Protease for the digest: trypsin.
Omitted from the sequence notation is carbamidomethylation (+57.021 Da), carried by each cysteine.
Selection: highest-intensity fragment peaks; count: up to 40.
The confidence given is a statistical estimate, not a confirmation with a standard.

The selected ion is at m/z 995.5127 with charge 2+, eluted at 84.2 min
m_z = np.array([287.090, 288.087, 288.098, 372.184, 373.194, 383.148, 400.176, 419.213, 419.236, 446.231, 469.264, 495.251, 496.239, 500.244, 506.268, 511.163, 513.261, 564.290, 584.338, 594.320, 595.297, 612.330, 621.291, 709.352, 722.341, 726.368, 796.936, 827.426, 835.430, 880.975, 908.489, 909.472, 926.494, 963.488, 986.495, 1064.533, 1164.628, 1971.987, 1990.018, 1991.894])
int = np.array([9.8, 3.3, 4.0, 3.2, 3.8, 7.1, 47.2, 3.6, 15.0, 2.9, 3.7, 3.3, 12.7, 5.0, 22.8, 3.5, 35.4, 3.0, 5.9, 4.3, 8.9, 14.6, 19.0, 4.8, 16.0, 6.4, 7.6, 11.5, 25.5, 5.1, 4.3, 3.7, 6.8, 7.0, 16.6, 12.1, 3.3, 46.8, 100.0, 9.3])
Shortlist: {"DNGLIVNTVTQLTDSPFR": "99%"}
Modifications: none
Calculated mass: 1989.0167 Da
Precursor mass error: -2.9 ppm
Intensity explained: 79%
Bonds covered: 13 of 17
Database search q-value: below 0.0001
Order not fixed by the main ion series: D1-N2, G3-L4, P16-R18
Peak labels: a4 at 372.184; b4-NH3 at 383.148; b4 at 400.176; y3 at 419.236; b5-H2O at 495.251; b5-NH3 at 496.239; y4 at 506.268; b5 at 513.261; a6 at 584.338; b6-H2O at 594.320; b6-NH3 at 595.297; b6 at 612.330; y5 at 621.291; b7-NH3 at 709.352; y6 at 722.341; b7 at 726.368; b8 at 827.426; y7 at 835.430; y16^2 at 880.975; b9-H2O at 908.489; b9-NH3 at 909.472; b9 at 926.494; y8 at 963.488; precursor-H2O^2 at 986.495; y9 at 1064.533; precursor at 1990.018